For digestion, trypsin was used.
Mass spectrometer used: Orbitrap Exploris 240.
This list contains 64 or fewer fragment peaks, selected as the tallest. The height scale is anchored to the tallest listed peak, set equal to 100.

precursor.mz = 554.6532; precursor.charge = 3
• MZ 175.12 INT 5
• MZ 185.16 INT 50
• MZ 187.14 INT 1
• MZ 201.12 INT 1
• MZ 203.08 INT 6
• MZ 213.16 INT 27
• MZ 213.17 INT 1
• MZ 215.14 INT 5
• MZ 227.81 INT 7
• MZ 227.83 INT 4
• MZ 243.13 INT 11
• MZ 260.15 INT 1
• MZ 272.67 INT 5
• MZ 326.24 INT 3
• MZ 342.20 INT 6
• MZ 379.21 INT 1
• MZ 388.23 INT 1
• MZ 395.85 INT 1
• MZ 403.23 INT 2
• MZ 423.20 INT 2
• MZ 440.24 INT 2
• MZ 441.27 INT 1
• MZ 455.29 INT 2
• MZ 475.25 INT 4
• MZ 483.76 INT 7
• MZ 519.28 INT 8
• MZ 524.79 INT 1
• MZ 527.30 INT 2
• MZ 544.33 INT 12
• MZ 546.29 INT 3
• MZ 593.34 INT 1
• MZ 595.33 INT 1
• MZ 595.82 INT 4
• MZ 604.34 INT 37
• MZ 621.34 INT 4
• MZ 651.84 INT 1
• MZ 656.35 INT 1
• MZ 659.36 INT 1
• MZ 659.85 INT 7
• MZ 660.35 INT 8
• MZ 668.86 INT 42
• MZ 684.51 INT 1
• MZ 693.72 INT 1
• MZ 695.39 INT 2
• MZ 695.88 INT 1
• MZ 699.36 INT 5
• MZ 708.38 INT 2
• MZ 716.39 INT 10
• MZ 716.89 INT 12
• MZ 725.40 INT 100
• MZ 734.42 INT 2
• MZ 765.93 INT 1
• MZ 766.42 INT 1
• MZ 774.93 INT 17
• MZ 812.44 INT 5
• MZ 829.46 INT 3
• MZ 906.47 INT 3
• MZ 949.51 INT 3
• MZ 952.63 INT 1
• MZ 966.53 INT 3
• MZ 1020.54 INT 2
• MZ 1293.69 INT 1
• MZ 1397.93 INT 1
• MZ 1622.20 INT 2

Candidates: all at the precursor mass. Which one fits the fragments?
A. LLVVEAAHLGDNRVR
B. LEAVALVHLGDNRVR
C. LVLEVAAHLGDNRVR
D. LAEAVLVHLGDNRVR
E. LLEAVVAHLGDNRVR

C, which is LVLEVAAHLGDNRVR.

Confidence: 0.99
Annotation: y(13)++ 725.40; a(2)+ 185.16; y(12)++ 668.86; y(11)++ 604.34; b(2)+ 213.16; y(14)++ 774.93; y(13)-NH3++ 716.89; y(4)+ 544.33; internal LE 243.13; y(9)++ 519.28; y(12)-NH3++ 660.35; y(12)-H2O++ 659.85; y(8)++ 483.76; internal VLE 342.20; y(4)++ 272.67; internal LE-CO 215.14; y(6)-NH3+ 699.36; y(1)+ 175.12; y(7)-NH3+ 812.44; y(8)-NH3++ 475.25; y(11)-NH3++ 595.82; y(7)+ 829.46; y(8)+ 966.53; y(10)-NH3++ 546.29; b(3)+ 326.24; internal HLGD 423.20; b(4)+ 455.29; y(9)-NH3+ 1020.54; y(4)-NH3+ 527.30; y(11)-H2O++ 595.33; y(14)-NH3++ 766.42; y(5)+ 659.36; internal VAAH 379.21; y(14)-H2O++ 765.93; internal VLEV 441.27